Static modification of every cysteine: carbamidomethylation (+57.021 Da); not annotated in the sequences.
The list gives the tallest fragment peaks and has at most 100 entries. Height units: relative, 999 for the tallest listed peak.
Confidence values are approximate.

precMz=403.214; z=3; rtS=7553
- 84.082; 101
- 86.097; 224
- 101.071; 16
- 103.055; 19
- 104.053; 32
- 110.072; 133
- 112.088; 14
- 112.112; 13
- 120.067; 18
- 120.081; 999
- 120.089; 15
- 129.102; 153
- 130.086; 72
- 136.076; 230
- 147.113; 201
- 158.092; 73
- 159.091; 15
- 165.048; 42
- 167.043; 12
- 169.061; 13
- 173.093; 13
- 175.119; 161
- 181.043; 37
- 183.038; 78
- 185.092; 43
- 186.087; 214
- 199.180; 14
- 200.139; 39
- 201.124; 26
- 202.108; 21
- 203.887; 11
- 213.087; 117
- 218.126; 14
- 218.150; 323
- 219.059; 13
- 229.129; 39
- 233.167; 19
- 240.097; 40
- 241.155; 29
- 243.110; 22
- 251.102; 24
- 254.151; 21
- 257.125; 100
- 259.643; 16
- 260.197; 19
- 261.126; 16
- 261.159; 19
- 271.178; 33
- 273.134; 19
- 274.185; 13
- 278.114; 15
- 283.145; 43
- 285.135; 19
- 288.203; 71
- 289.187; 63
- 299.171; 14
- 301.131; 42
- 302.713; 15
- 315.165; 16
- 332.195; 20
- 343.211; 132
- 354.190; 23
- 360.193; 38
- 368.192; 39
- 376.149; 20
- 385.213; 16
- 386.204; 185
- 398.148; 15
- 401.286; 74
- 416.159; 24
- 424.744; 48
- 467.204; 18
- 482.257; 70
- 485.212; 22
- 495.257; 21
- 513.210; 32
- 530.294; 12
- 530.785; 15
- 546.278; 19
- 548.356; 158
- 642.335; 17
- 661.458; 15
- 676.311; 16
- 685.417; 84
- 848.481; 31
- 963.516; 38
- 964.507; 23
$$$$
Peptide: FPDYHFLIR
Assignment confidence: 99%
Lower-ranked matches: none
Elemental formula: C60H82N14O13 | Calculated mass: 1206.6186 Da | Bond coverage: 8 of 8 | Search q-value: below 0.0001 | Protein: Putative UDP-glucuronosyltransferase ugt-47 (ugt-47, Q21706) | Taxon: Caenorhabditis elegans | Precursor neutral mass: 1206.620 Da
Annotated peaks: 175.119: y1, 288.203: y2, 401.286: y3, 548.356: y4, 685.417: y5, 343.211: y5(2+), 848.481: y6, 424.744: y6(2+), 963.516: y7, 482.257: y7(2+), 530.785: y8(2+), 354.190: y8(3+), 158.092: y1-NH3, 271.178: y2-NH3, 185.092: internal PD-CO, 213.087: internal PD, 233.167: internal FL-CO, 261.159: internal FL, 273.134: internal YH-CO, 285.135: internal HF, 301.131: internal YH, 376.149: internal PDY, 416.159: internal DYH, 513.210: internal PDYH, 86.097: Imm-L/I, 110.072: Imm-H, 112.088: Imm-R-NH3, 120.081: Imm-F, 136.076: Imm-Y

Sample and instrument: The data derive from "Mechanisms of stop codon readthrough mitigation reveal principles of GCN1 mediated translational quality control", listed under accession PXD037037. The study's record names Caenorhabditis elegans and Homo sapiens. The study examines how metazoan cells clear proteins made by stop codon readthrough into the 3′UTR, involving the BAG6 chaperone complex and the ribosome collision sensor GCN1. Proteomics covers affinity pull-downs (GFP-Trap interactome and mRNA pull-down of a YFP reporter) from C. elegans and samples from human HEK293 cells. Digestion protease: trypsin. The peptide ions were fragmented by HCD; the mass spectrometer was Q Exactive HF.